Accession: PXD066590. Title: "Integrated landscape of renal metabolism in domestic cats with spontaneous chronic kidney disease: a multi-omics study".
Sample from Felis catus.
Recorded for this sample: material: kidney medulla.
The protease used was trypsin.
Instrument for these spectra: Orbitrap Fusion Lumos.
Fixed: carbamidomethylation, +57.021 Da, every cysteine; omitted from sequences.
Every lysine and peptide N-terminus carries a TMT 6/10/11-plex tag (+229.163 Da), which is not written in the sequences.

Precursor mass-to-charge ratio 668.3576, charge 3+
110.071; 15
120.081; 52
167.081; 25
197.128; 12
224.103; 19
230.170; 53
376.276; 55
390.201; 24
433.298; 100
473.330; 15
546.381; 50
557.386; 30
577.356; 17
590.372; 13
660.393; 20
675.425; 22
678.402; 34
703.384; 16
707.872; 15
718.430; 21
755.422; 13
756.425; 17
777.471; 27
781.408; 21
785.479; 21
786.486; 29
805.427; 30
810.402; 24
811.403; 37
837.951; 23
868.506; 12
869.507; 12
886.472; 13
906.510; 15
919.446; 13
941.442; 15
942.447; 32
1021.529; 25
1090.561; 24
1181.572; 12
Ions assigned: 120.081 = imm F, 230.170 = cleaved tag, 376.276 = y1, 390.201 = int(FEL), 433.298 = y2, 546.381 = y3, 577.356 = b3, 660.393 = b4-H2O, 675.425 = y4, 678.402 = b4, 777.471 = b5, 906.510 = b6, 1181.572 = b8
Best match: SFLTVEDCFELGK, near certain
Formula: C85[13C]8H145N17[15N]2O27S; Calculated monoisotopic mass: 2002.0487 Da; Mass error: +1.1 ppm; Share of listed intensity explained: 47%; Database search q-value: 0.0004; Source protein: Prolyl 4-hydroxylase subunit alpha-1 (P4HA1, A0ABI7YME2); Location: 160-172; Precursor neutral mass: 2002.051 Da